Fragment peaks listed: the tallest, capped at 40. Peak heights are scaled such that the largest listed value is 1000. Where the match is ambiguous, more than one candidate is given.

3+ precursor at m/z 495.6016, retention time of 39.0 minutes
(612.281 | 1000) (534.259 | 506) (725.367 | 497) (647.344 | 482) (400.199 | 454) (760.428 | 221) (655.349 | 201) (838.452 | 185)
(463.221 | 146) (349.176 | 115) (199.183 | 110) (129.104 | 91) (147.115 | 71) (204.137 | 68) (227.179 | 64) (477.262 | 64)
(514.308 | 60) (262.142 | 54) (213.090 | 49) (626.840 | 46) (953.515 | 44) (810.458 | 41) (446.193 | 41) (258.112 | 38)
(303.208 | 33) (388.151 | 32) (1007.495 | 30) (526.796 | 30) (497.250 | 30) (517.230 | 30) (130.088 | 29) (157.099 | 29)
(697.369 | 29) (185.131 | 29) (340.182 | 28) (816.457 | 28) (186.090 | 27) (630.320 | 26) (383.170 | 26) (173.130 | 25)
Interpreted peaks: y1 +K at 147.115, y2 +D at 262.142, y3 +S at 349.176, y4 +N at 463.221, y5 +A at 534.259, y6 +I at 647.344, y7 +L at 760.428, b4 at 400.199, b5 +P at 497.250, b6 +D at 612.281, b7 +I at 725.367, b8 +L at 838.452, y1-18 at 129.104, y1-17 at 130.088, y4-17 at 446.193, y5-17 at 517.230, y6-17 at 630.320, b4-17 at 383.170, a7 at 697.369, a8 at 810.458, int. IA at 185.131, int. AN at 186.090, int. IL-28 at 199.183, int. DP at 213.090, int. IL at 227.179, int. ANSD at 388.151
Possible identities: {"RAGDPDILIANSDK": "99%"}
Formula: C62H105N19O23 | Theoretical neutral mass: 1483.7631 Da | Mass error: +13.4 ppm | Matched intensity: 86% | Observed mass: 1483.783 Da | Order not shown by the fragments: R1-D4

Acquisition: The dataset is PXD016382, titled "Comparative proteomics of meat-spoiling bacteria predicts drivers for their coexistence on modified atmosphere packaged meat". Cells lysed in 8 M urea by bead beating, reduced (DTT), alkylated (chloroacetamide), trypsin digested, desalted; nanoLC C18 50 min gradient on Q Exactive HF-X, DDA, HCD, positive mode, label-free quantification. Experimental condition: material: bacterial cells; medium: meat simulation medium; time: exponential growth phase. Digested with trypsin. Recorded with HCD fragmentation (instrument: Q Exactive HF-X).